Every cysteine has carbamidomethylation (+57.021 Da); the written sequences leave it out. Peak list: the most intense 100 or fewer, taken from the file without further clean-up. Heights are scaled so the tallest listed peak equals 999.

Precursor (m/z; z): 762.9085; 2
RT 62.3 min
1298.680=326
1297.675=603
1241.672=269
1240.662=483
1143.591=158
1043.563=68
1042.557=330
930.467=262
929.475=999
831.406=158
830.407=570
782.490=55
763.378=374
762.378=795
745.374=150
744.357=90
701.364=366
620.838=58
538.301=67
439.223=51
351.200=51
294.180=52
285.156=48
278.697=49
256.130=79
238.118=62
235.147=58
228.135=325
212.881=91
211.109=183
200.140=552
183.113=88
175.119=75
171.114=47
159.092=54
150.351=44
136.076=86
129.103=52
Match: NLGPTIVEYVTYR
Posterior probability: 99%
Close rivals: nothing close
PTMs: none | Chemical formula: C70H109N17O21 | Mass error: +2.7 ppm | Explained intensity: 70% | Bonds covered: 8 of 12 | Source protein: 2-oxoisovalerate dehydrogenase subunit alpha (BruAb2_0700, Q577S7) | Organism: Brucella abortus | Residues the ladder does not order: N1-L2, P4-T5, V10-Y12
Peak assignments: imm Y = 136.076, internal-LG = 171.114, y1 = 175.119, a2 = 200.140, b2-NH3 = 211.109, b2 = 228.135, internal-GPT-H2O = 238.118, internal-GPT = 256.130, b3 = 285.156, y4 = 538.301, y10(2+) = 620.838, y5 = 701.364, y6 = 830.407, y6+i = 831.406, y7 = 929.475, y8 = 1042.557, y8+i = 1043.563, y10 = 1240.662, y10+i = 1241.672, y11 = 1297.675, y11+i = 1298.680

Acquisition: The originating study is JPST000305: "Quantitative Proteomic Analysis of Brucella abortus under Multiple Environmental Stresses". Sample organism: Brucella abortus. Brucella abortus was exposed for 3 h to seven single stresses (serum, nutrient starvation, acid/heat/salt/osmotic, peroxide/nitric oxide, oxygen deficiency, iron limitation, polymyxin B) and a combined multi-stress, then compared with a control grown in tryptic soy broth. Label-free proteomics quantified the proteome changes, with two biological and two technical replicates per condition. The sample: strain: 104-M; material: cells. The peptides come from proteins digested with trypsin. These spectra were measured on Q Exactive.